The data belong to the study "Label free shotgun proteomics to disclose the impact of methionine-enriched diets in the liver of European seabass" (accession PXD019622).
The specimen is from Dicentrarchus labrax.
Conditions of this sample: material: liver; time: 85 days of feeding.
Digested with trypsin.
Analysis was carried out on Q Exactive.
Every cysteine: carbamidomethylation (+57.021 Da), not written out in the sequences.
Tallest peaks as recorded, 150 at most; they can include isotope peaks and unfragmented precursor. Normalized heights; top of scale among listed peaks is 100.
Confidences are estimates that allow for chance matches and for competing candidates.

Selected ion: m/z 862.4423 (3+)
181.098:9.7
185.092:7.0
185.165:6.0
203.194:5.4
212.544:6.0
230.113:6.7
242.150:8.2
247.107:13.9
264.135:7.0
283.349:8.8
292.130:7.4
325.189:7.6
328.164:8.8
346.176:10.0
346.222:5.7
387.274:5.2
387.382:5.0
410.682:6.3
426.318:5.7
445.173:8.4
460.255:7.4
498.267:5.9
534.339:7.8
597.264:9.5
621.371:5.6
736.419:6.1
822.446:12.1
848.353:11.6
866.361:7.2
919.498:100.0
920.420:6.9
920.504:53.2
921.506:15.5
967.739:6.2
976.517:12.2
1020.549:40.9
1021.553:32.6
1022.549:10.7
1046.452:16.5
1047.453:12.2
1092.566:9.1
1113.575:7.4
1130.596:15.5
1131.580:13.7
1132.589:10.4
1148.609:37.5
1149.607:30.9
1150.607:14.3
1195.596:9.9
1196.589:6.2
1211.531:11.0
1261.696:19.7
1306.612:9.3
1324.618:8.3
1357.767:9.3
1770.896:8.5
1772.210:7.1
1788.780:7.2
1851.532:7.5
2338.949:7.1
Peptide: QYSTGQSNPTFLIQTPSNSFVLR
Probability: 99%
Modified residues: none
Molecular formula: C115H177N31O37
Monoisotopic mass: 2584.2922 Da
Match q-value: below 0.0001
Precursor neutral mass: 2584.305 Da
Order not fixed by the main ion series: Q1-Y2, S3-N8, P9-F11, S17-N18, V21-R23
Peak identities: 185.092 is int(PS); 230.113 is int(QT); 242.150 is int(IQ); 264.135 is a2; 292.130 is b2; 328.164 is int(PTF-18); 346.176 is int(PTF); 387.274 is y3; 460.255 is y8(2+); 534.339 is y4; 621.371 is y5; 822.446 is y7; 848.353 is b8-18; 866.361 is b8; 919.498 is y8; 920.504 is y8+i; 921.506 is y8+2i; 1020.549 is y9; 1021.553 is y9+i; 1022.549 is y9+2i; 1046.452 is b10-18; 1047.453 is b10-18+i; 1130.596 is y10-18; 1131.580 is y10-17; 1132.589 is y10-17+i; 1148.609 is y10; 1149.607 is y10+i; 1150.607 is y10+2i; 1211.531 is b11; 1261.696 is y11; 1306.612 is b12-18; 1324.618 is b12; 1357.767 is y12-17